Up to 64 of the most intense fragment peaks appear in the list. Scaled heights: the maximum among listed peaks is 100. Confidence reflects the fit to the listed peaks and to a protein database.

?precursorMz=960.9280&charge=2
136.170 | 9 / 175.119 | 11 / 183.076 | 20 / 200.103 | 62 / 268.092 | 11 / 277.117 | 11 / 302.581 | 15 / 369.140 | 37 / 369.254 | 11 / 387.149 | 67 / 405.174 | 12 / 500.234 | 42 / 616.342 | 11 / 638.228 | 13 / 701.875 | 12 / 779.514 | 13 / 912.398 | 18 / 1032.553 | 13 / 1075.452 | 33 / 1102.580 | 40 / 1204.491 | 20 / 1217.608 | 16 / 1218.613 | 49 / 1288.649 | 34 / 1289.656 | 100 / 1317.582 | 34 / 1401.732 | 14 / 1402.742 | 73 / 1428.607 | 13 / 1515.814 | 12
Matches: {"AQFEQLEYTEEDYQK": "90%"}
Modifications: none | Formula: C85H121N19O32 | Theoretical neutral mass: 1919.8425 Da | Share of listed intensity explained: 31% | From protein: 4-hydroxy-3-methylbut-2-en-1-yl diphosphate synthase (ferredoxin), chloroplastic (KK1_038311, A0A151RCK5) | Protein positions: 196-210 | Stretches of unproven order: A1-Q2, F3-Q5, T9-K15
Fragment matches:
136.170 | 9 <unassigned> / 175.119 | 11 <unassigned> / 183.076 | 20 <b2-NH3> / 200.103 | 62 <b2> / 268.092 | 11 <unassigned> / 277.117 | 11 <unassigned> / 302.581 | 15 <unassigned> / 369.140 | 37 <unassigned> / 369.254 | 11 <unassigned> / 387.149 | 67 <unassigned> / 405.174 | 12 <int(QFE)> / 500.234 | 42 <int(EQLE)> / 616.342 | 11 <unassigned> / 638.228 | 13 <unassigned> / 701.875 | 12 <unassigned> / 779.514 | 13 <unassigned> / 912.398 | 18 <y7> / 1032.553 | 13 <unassigned> / 1075.452 | 33 <y8> / 1102.580 | 40 <unassigned> / 1204.491 | 20 <y9> / 1217.608 | 16 <unassigned> / 1218.613 | 49 <unassigned> / 1288.649 | 34 <unassigned> / 1289.656 | 100 <unassigned> / 1317.582 | 34 <y10> / 1401.732 | 14 <unassigned> / 1402.742 | 73 <unassigned> / 1428.607 | 13 <y11-NH3> / 1515.814 | 12 <unassigned>
Probable co-eluting peptide: DSTTIIADAATKDELQAR, charge 2, m/z 959.99; its peaks: 175.119 = y1, 616.342 = y5, 1102.580 = y10, 1217.608 = y11, 1288.649 = y12, 1401.732 = y13

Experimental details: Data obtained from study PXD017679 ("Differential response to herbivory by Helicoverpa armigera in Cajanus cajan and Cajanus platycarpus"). Origin (species): Cajanus cajan. Sample details: material: leaf. For digestion, trypsin was used. Which instrument? Q Exactive HF.